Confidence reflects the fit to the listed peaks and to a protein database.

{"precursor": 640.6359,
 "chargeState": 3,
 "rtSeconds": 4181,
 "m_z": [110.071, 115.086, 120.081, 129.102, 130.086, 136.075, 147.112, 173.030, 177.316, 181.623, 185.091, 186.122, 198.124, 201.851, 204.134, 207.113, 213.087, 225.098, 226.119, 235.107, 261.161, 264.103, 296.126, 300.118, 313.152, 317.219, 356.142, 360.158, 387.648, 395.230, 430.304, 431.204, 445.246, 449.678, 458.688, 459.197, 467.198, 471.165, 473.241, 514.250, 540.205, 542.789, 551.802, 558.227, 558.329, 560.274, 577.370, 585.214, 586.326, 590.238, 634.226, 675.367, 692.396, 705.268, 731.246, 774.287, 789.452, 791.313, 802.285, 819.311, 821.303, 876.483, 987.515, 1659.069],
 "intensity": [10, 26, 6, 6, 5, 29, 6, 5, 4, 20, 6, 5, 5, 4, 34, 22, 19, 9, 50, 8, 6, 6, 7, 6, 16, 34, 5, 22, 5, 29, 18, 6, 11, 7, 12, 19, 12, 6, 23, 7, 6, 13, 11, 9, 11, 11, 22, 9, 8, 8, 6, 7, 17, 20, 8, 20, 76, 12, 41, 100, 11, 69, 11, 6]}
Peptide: AYSHMDNPQSPDFLLGK
Match probability: 0.99
Molecular formula: C85H126N22O27S
Monoisotopic mass: 1918.8883 Da
Matched intensity: 79%
Bond coverage: 14 of 16
Neutral mass: 1918.886 Da
Cleavage: one end was not made by the enzyme
Residues whose order the peaks leave open: A1-Y2, S3-H4
Interpreted peaks: 110.071: imm. H; 120.081: imm. F; 129.102: y1-H2O; 130.086: y1-NH3; 136.075: imm. Y; 147.112: y1; 185.091: int SP; 186.122: y2-H2O; 198.124: int PQ-CO; 204.134: y2; 207.113: a2; 213.087: int PD; 225.098: int SH; 226.119: int PQ; 235.107: b2; 261.161: int FL; 300.118: int SPD; 313.152: int PQS; 317.219: y3; 360.158: int PDF; 395.230: y7++; 430.304: y4; 431.204: a4; 449.678: b8-H2O++; 458.688: b8++; 459.197: b4; 471.165: int SHMD; 473.241: int PDFL; 542.789: y10-NH3++; 577.370: y5; 586.326: int PDFLL; 590.238: b5; 675.367: y6-NH3; 692.396: y6; 705.268: b6; 789.452: y7; 791.313: a7; 802.285: b7-NH3; 819.311: b7; 876.483: y8; 987.515: y9-NH3

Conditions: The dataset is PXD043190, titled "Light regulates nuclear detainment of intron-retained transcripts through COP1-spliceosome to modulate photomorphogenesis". Biological source: Arabidopsis thaliana. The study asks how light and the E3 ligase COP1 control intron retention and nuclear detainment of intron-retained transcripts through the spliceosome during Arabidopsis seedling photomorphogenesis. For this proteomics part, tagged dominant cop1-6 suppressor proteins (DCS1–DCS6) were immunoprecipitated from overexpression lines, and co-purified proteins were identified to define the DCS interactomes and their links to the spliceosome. Experimental condition: genotype: DCS3 overexpression (HA tag); treatment: immunoprecipitation bait DCS3 (HA tag). Digest: trypsin. The spectra come from Orbitrap Fusion, and fragmentation was by HCD.